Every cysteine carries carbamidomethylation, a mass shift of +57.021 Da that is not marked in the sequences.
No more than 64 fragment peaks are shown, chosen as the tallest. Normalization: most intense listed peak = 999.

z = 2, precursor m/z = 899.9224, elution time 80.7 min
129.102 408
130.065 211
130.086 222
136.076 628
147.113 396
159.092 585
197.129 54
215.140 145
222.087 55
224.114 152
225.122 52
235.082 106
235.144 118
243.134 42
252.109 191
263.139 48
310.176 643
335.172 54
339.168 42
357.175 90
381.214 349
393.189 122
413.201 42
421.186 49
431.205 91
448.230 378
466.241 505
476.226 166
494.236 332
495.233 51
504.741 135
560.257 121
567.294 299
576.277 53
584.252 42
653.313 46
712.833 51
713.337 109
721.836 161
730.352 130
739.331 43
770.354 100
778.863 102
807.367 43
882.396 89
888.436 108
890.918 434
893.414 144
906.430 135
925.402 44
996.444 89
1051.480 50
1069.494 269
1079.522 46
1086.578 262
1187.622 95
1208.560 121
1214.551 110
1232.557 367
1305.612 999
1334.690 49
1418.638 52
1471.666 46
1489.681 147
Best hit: EINHPESVYYWAYK (prob. 0.99)
Mods: none; Formula: C86H115N19O24; Calculated mass: 1797.8362 Da; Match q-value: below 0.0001; Protein match: deoxyhypusine synthase (NEMVEDRAFT_v1g172583, A7SNR4); Neutral mass: 1797.830 Da
Labelled peaks:
ion	m/z
y1 +K	147.113
y2 +Y	310.176
y3 +A	381.214
y4 +W	567.294
y5 +Y	730.352
y6 +Y	893.414
y8 +SV	1079.522
y9 +E	1208.560
y10 +P	1305.612
y10++	653.313
y11++ +H	721.836
y12++ +N	778.863
b2 +EI	243.134
b3 +N	357.175
b4 +H	494.236
b7 +PES	807.367
b8 +V	906.430
b9 +Y	1069.494
b10 +Y	1232.557
b11 +W	1418.638
b12 +A	1489.681
y1-H2O	129.102
y1-NH3	130.086
y5-NH3	713.337
y11-H2O++	712.833
y12-NH3++	770.354
b2-H2O	225.122
b3-H2O	339.168
b4-H2O	476.226
b9-H2O	1051.480
b10-H2O	1214.551
b12-H2O	1471.666
a2	215.140
a4	466.241
parent-H2O++	890.918
internal-NH-CO	224.114
internal-VY-CO	235.144
internal-NH	252.109
internal-VY	263.139
internal-PESV	413.201
internal-YWA	421.186
internal-YYWA	584.252
internal-PESVYY	739.331
imm(Y)	136.076
imm(W)	159.092

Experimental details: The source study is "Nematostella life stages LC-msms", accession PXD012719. Species: Nematostella vectensis. Digestion enzyme: trypsin. The spectra come from Q Exactive, and fragmentation was by HCD.